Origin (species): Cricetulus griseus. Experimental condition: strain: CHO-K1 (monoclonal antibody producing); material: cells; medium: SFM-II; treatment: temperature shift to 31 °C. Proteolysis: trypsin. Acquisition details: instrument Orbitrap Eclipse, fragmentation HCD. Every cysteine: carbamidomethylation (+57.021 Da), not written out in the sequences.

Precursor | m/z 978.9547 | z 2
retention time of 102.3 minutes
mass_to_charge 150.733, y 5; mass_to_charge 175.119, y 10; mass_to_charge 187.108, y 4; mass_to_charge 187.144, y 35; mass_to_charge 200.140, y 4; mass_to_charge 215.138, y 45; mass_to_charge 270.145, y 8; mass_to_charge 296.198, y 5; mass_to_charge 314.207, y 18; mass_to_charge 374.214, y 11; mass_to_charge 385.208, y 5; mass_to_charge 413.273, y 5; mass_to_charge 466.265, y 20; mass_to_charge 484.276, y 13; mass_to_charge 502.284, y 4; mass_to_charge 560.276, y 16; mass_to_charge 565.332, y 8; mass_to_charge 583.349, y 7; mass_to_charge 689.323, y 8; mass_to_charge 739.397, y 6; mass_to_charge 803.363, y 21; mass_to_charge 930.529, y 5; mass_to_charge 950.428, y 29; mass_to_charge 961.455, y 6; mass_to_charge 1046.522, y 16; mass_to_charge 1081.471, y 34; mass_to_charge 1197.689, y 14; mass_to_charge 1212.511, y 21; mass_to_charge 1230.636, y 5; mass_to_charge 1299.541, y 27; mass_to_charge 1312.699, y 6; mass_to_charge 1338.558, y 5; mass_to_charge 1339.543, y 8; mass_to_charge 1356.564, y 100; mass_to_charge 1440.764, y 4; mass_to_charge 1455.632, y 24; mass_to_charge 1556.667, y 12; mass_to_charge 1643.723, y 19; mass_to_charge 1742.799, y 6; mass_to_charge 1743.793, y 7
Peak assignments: [(175.119, "y1"), (374.214, "y3"), (560.276, "y5"), (689.323, "y6"), (803.363, "y7"), (950.428, "y8"), (1081.471, "y9"), (1212.511, "y10"), (1299.541, "y11"), (1356.564, "y12"), (1455.632, "y13"), (1556.667, "y14"), (1643.723, "y15"), (1742.799, "y16"), (215.138, "b2"), (314.207, "b3"), (502.284, "b5"), (1338.558, "y12-H2O"), (1339.543, "y12-NH3"), (296.198, "b3-H2O"), (484.276, "b5-H2O"), (583.349, "b6-H2O"), (187.144, "a2"), (187.108, "int. VS"), (1743.793, "y16+i")]
Top candidate: TLVSTVGSMMFNEGEAQR
Estimated confidence: 0.99
Molecular formula: C81H133N23O29S2
Theoretical neutral mass: 1955.9081 Da
Precursor mass error: -6.8 ppm
Bond coverage: 14 of 17
Precursor neutral mass: 1955.895 Da
Residues the ladder does not order: T1-L2, G14-E15, A16-Q17